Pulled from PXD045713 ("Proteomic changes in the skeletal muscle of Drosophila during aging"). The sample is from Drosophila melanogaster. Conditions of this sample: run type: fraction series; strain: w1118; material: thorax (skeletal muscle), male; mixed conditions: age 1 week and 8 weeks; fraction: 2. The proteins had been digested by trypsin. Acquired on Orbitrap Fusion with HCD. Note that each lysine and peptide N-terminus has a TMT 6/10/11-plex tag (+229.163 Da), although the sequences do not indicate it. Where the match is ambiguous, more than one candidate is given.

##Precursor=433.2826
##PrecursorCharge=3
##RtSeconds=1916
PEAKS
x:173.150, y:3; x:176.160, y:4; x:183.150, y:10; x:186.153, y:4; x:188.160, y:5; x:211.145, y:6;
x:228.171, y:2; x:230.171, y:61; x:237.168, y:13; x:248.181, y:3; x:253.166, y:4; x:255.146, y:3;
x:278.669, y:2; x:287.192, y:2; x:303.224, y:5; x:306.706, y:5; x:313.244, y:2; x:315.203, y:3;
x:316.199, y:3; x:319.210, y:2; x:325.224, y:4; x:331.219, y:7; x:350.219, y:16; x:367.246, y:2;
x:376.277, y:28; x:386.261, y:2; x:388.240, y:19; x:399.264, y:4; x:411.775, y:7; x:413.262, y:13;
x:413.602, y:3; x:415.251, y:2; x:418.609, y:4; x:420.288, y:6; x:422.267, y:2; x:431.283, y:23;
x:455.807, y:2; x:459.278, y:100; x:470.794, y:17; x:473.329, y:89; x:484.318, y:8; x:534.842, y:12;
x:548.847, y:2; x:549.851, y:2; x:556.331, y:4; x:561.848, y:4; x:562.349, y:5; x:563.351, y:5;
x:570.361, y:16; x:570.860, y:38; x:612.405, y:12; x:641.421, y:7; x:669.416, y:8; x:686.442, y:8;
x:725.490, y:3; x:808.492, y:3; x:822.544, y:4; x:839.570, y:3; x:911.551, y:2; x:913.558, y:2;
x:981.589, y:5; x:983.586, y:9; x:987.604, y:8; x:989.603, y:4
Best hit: TGAPLRPK (prob. 0.99)
Mods: only the fixed ones
Precursor mass error: -1.8 ppm
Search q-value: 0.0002
Neutral mass: 1296.826 Da
Identified fragments: 183.150 PL-CO internal, 211.145 PL internal, 230.171 intact tag, 237.168 y2++, 303.224 a1, 306.706 y3-NH3++, 331.219 b1, 367.246 PLR internal, 376.277 y1, 388.240 b2, 411.775 y5-NH3++, 413.262 b6++, 420.288 y5++, 431.283 a3, 455.807 y6++, 459.278 b3, 473.329 y2, 484.318 y7++, 556.331 b4, 612.405 y3-NH3, 641.421 a5, 669.416 b5, 725.490 y4-NH3, 808.492 b6-NH3, 822.544 y5-NH3, 839.570 y5